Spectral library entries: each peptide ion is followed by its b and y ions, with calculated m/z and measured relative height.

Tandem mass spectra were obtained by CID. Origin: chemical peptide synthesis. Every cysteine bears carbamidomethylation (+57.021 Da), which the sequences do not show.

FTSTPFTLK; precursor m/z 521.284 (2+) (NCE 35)
147.11,1 y1
249.12,27 b2
260.20,1 y2
303.19,1 y5++
336.16,1 b3
353.71,1 y6++
361.24,1 y3
397.23,1 y7++
437.20,3 b4
508.31,1 y4
534.26,1 b5
605.37,20 y5
681.32,1 b6
706.41,7 y6
782.37,1 b7
793.45,100 y7
894.49,6 y8
895.46,4 b8

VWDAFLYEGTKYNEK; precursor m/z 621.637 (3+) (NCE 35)
195.60,1 y3++
276.16,1 y2
277.13,1 y4++
286.15,7 b2
341.18,1 y5++
390.20,1 y3
391.71,1 y6++
401.18,3 b3
420.22,1 y7++
472.22,1 b4
484.74,1 y8++
553.26,1 y4
566.27,3 y9++
681.36,1 y5
696.35,9 y11++
731.86,12 y12++
732.37,12 b6
782.40,1 y6
789.38,100 y13++
794.38,1 b13++
839.43,1 y7
858.90,1 b14++
882.42,20 y14++
895.43,1 b7
968.47,1 y8
1024.48,1 b8
1081.50,1 b9
1131.53,1 y9
1182.55,1 b10
1244.62,1 y10
1310.64,1 b11
1473.70,1 b12

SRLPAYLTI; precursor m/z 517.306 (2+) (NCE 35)
233.15,18 y2
244.14,1 b2
263.16,1 b5++
344.69,1 b6++
346.23,6 y3
357.22,3 b3
401.23,8 b7++
451.76,100 b8++
454.28,1 b4
525.31,3 b5
580.33,1 y5
677.39,2 y6
688.38,11 b6
790.47,2 y7
801.46,33 b7
902.51,10 b8

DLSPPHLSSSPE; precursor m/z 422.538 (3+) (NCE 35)
148.06,49 y1
229.12,6 b2
245.11,4 y2
316.15,6 b3
324.16,9 b6++
332.15,2 y3
380.70,28 b7++
427.21,2 y8++
475.73,8 y9++
506.21,42 y5
510.26,11 b5
511.25,12 b10++
519.25,51 y10++
559.78,100 b11++
575.79,4 y11++
619.29,1 y6
647.31,2 b6
756.35,1 y7
760.40,5 b7
934.46,1 b9
1021.49,1 b10

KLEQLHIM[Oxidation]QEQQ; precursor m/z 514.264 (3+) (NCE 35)
147.08,2 y1
186.12,1 b3++
242.19,1 b2
250.15,1 b4++
275.14,1 y2
371.23,1 b3
375.22,1 b6++
404.18,1 y3
499.29,3 b4
505.28,15 b8++
521.75,1 y8++
532.24,1 y4
569.31,6 b9++
585.78,1 y9++
612.37,1 b5
633.83,18 b10++
650.30,1 y10++
679.27,1 y5
697.86,100 b11++
706.85,3 y11++
749.43,1 b6
792.36,1 y6
862.51,1 b7
929.41,1 y7
1009.55,1 b8
1137.61,1 b9
1266.65,1 b10

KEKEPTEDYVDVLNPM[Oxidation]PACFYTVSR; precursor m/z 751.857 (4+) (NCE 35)
238.47,1 b6+++
258.14,1 b2
262.15,1 y2
313.17,1 y5++
319.82,1 b8+++
357.20,1 b6++
361.22,1 y3
374.18,1 b9+++
386.24,1 b3
407.20,1 b10+++
421.72,1 b7++
462.27,2 y4
466.72,1 y7++
478.56,1 b12+++
479.23,1 b8++
502.24,1 y8++
515.28,1 b4
516.26,2 b13+++
550.76,16 y9++
554.27,3 b14+++
560.76,1 b9++
586.62,7 b15+++
610.30,2 b10++
612.34,1 b5
624.28,1 y10++
625.33,3 y5
635.64,2 b16+++
667.81,3 b11++
667.99,3 b17+++
672.81,68 y11++
691.67,11 b18+++
713.38,3 b6
717.34,9 b12++
729.83,8 y12++
772.40,3 y6
773.89,7 b13++
786.37,1 y13++
830.91,100 b14++
842.43,1 b7
848.39,2 b21+++
879.43,2 b15++
882.07,1 b22+++
893.42,2 y15++
915.09,2 b23+++
916.43,3 y23+++
932.43,10 y7
942.95,2 y16++
952.95,20 b16++
957.45,1 b8
959.44,2 y24+++
1001.48,1 b17++
1003.47,2 y8
1037.00,2 b18++
1100.52,22 y9
1117.01,1 b19++
1120.52,1 b9
1146.52,1 y19++
1190.55,1 b20++
1219.58,1 b10
1245.57,1 y21++
1247.55,1 y10
1272.08,1 b21++
1322.60,1 b22++
1334.61,1 b11
1344.61,1 y11
1415.65,1 b24++
1433.68,1 b12
1438.66,1 y24++
1458.65,1 y12

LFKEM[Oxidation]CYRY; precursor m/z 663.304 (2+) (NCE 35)
261.16,4 b2
331.14,1 y4++
333.17,1 b5++
338.18,7 y2
389.25,4 b3
413.19,1 b6++
469.18,1 y6++
494.72,1 b7++
501.25,34 y3
518.30,18 b4
533.23,100 y7++
572.77,36 b8++
606.76,36 y8++
808.31,20 y5
825.36,2 b6
937.35,49 y6
988.43,3 b7
1065.45,17 y7
1144.53,1 b8
1212.52,1 y8

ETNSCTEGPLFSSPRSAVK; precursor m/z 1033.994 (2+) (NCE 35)
317.22,1 y3
345.14,1 b3
404.25,3 y4
432.17,3 b4
546.31,1 y10++
560.35,4 y5
592.20,1 b5
623.35,5 y12++
657.40,24 y6
693.25,2 b6
738.40,1 y14++
744.44,21 y7
818.41,4 y15++
822.29,7 b7
831.47,48 y8
832.37,8 b15++
861.93,17 y16++
875.89,4 b16++
879.31,3 b8
911.41,6 b17++
918.95,16 y17++
960.94,20 b18++
969.47,100 y18++
978.54,39 y9
1089.45,7 b10
1091.62,4 y10
1188.67,31 y11
1236.52,4 b11
1245.69,85 y12
1323.55,3 b12
1374.74,19 y13
1410.58,1 b13
1475.79,18 y14
1507.64,1 b14
1635.82,6 y15
1663.74,2 b15
1750.77,2 b16
1821.81,6 b17
1836.89,1 y17
1920.88,2 b18

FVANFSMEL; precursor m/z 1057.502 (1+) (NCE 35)
392.18,3 y3
432.22,7 b4
479.22,3 y4
579.29,18 b5
626.29,11 y5
666.32,9 b6
740.33,13 y6
797.37,45 b7
811.37,21 y7
910.43,4 y8
926.41,100 b8